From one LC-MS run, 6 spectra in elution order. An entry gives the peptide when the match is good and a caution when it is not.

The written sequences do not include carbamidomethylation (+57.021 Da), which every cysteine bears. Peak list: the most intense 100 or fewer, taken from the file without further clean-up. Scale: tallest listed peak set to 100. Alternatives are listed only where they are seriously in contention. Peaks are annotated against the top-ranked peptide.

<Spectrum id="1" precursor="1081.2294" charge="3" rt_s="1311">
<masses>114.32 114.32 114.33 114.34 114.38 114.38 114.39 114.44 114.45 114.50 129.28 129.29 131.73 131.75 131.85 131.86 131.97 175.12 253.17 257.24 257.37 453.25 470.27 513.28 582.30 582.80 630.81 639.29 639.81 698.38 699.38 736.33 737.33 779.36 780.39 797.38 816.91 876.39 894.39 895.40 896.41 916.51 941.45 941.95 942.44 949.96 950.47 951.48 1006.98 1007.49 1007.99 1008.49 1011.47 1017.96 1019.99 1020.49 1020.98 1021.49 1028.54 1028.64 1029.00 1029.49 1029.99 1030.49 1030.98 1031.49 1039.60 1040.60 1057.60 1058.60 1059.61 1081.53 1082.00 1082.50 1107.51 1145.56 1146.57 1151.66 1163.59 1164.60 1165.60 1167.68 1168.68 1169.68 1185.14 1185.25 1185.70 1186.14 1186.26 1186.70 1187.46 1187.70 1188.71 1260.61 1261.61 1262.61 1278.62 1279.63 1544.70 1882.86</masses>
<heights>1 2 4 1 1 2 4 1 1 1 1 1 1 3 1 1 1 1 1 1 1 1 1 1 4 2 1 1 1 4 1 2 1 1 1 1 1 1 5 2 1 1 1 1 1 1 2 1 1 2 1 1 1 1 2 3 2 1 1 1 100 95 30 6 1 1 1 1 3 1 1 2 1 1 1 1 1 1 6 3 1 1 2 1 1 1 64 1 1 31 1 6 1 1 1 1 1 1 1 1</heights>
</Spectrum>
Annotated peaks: nothing assigned
Hits: unknown

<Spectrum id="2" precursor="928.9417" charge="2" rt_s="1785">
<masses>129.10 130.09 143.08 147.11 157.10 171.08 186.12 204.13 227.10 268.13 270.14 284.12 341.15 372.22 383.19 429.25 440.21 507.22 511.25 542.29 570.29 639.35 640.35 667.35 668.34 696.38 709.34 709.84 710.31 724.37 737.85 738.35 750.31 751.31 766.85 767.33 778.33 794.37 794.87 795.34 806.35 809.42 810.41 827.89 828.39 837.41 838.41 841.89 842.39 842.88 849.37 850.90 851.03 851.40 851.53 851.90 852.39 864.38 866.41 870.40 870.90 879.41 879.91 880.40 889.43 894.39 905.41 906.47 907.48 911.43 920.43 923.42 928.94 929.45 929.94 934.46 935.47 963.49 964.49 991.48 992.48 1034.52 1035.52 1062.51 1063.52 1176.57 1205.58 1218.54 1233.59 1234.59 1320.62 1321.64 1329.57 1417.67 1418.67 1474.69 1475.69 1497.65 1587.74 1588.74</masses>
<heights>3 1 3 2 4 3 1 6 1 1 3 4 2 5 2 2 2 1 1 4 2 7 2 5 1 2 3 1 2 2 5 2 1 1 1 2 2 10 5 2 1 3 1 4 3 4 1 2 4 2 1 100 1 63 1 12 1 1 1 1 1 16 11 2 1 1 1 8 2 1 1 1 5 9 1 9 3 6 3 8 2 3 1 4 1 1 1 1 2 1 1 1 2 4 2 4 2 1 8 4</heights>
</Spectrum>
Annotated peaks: y1 +K 147.11, y2 +G 204.13, y10 1062.51, y11 +N 1176.57, y12 +G 1233.59, y13 +S 1320.62, y16(2+) +HHY 879.41, b7 795.34, b12 1321.64, y1-18 129.10, y1-17 130.09, y2-18 186.12, y16-18(2+) 870.40, y16-17(2+) 870.90, b7-17 778.33, prec-17(2+) 920.43, prec(2+) 928.94, y16(2+)+i 879.91, y16(2+)+2i 880.40, y12+i 1234.59
Hits:
* VHHYSGNNIELGTACGK	probable
Monoisotopic mass: 1855.8635 Da
Error: +2.9 ppm
Cleavages seen: 8 of 16
Peptide ends: one end was not made by the enzyme

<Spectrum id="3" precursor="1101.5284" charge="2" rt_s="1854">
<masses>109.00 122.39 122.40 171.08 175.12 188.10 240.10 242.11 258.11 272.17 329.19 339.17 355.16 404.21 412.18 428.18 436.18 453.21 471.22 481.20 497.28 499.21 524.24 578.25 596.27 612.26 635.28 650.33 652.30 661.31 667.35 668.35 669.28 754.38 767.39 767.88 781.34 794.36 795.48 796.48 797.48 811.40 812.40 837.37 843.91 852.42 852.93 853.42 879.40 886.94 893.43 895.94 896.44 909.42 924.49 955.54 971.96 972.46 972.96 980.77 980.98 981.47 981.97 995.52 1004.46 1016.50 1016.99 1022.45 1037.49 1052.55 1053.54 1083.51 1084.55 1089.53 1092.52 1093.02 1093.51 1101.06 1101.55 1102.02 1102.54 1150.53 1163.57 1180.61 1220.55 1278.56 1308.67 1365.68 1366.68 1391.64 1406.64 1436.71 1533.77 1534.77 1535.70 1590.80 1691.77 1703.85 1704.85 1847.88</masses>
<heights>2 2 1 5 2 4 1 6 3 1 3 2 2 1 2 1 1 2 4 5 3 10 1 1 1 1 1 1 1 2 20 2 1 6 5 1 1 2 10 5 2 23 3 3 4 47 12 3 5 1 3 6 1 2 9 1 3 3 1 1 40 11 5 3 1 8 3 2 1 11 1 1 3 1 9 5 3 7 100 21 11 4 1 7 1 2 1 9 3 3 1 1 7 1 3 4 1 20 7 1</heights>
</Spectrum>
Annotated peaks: nothing assigned
Hits: no peptide assigned

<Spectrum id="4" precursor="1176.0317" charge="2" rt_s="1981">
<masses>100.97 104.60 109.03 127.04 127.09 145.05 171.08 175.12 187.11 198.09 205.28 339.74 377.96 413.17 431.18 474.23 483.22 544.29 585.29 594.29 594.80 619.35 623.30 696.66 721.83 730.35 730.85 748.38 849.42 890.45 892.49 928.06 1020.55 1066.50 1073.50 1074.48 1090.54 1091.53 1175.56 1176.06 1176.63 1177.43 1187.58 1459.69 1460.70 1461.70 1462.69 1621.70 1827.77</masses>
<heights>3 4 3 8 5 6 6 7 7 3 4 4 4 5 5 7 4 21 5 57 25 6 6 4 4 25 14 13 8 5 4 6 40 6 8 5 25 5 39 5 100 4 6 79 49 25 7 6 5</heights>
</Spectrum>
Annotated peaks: y1 +R 175.12, y8 1066.50, y11 +HQK 1459.69, y11(2+) 730.35, b4 431.18, b4-18 413.17, y11(2+)+i 730.85, y11+i 1460.70, y11+2i 1461.70
Hits:
* ETEAAQMEHQKERNSFEER selected as M+2	possible

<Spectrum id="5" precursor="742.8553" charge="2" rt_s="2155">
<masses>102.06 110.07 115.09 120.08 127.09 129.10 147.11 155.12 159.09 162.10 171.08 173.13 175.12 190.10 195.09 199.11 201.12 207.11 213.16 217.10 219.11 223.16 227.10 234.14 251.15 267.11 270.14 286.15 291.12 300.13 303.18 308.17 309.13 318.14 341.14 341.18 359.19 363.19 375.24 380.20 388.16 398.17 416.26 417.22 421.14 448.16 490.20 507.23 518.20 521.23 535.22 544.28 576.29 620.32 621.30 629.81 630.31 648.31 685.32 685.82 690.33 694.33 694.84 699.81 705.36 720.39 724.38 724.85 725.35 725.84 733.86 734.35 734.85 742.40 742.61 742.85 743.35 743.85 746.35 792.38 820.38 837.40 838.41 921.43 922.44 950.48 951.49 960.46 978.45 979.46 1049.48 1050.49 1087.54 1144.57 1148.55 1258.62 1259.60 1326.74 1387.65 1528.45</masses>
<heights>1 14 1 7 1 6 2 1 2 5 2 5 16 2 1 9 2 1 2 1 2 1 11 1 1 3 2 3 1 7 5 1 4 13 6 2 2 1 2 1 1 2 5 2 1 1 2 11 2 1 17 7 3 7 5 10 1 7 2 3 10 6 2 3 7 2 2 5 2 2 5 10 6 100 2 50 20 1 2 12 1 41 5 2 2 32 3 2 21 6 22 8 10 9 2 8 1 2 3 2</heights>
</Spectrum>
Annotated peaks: y1 +R 175.12, y2 +Q 303.18, y3 +I 416.26, y4 +C 576.29, y5 +N 690.33, y6 +F 837.40, y7 +I 950.48, y8 +H 1087.54, y8(2+) 544.28, y9 +G 1144.57, y10 +N 1258.62, y10(2+) 629.81, y11 +E 1387.65, y11(2+) 694.33, b2 +PE 227.10, b3 +N 341.14, b4 +G 398.17, b5 +H 535.22, b6 +I 648.31, y2-17 286.15, y6-17 820.38, y10-17(2+) 621.30, y11-18(2+) 685.32, y11-17(2+) 685.82, b5-17 518.20, a2 199.11, a5 507.23, a6 620.32, prec-18(2+) 733.86, prec-17(2+) 734.35, prec(2+) 742.85, GH internal 195.09, HI-28 internal 223.16, HI internal 251.15, GHI internal 308.17, NGH internal 309.13, E immonium 102.06, H immonium 110.07, F immonium 120.08, y10(2+)+i 630.31, y11(2+)+i 694.84, prec-17(2+)+i 734.85, prec(2+)+i 743.35, prec(2+)+2i 743.85, y6+i 838.41, y7+i 951.49
Hits:
* PENGHIFNCIQR	confident
Monoisotopic mass: 1483.6990 Da
Error: -2.0 ppm
Cleavages seen: 11 of 11
Peptide ends: one end was not made by the enzyme

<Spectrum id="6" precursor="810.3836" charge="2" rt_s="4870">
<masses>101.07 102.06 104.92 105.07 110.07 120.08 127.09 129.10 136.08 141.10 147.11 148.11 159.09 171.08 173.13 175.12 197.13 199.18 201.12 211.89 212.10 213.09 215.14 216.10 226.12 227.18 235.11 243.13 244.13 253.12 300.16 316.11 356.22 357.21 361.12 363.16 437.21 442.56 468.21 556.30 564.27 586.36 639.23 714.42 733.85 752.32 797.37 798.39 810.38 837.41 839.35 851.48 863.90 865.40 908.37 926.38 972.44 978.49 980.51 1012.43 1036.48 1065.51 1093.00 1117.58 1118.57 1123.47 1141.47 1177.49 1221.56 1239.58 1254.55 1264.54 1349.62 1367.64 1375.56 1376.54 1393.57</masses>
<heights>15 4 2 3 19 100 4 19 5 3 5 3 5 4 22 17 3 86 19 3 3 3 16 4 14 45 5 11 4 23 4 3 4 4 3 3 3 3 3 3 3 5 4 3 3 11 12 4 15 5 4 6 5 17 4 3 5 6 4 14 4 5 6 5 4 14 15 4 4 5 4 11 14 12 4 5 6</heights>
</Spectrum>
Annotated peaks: y2 +FS 253.12, y4 +SQ 468.21, y12 1264.54, y13 +E 1393.57, b2 +LL 227.18, b3 +E 356.22, b8 865.40, b9 +L 978.49, b10 +S 1065.51, b12 +SS 1239.58, b13 +Q 1367.64, y2-18 235.11, y3-18 363.16, y13-18 1375.56, y13-17 1376.54, b12-18 1221.56, b13-18 1349.62, a2 199.18, a8 837.41, prec(2+) 810.38, LS-28 internal 173.13, LS internal 201.12, LE-28 internal 215.14, SQ internal 216.10, LE internal 243.13, LEG internal 300.16, EGE internal 316.11, DAHL internal 437.21, Q immonium 101.07, E immonium 102.06, H immonium 110.07, F immonium 120.08
Hits:
* LLEGEDAHLSSSQFS	confident
Monoisotopic mass: 1618.7475 Da
Error: +3.2 ppm
Cleavages seen: 8 of 14
Peptide ends: one end was not made by the enzyme

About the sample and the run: Sample origin: Homo sapiens. Label-free proteomic comparison of the two craniopharyngioma subtypes, adamantinomatous (ACP) and papillary (PCP), using frozen tumor tissue. Six ACP and six PCP tumors were each analysed by single-run LC-MS/MS to find subtype-associated protein changes. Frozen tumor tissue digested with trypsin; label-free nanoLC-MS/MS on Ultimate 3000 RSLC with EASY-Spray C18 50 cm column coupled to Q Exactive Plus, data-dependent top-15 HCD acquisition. Conditions of this sample: material: tumor tissue; clinical group: papillary craniopharyngioma. For digestion, trypsin was used. Setup: Q Exactive Plus, HCD.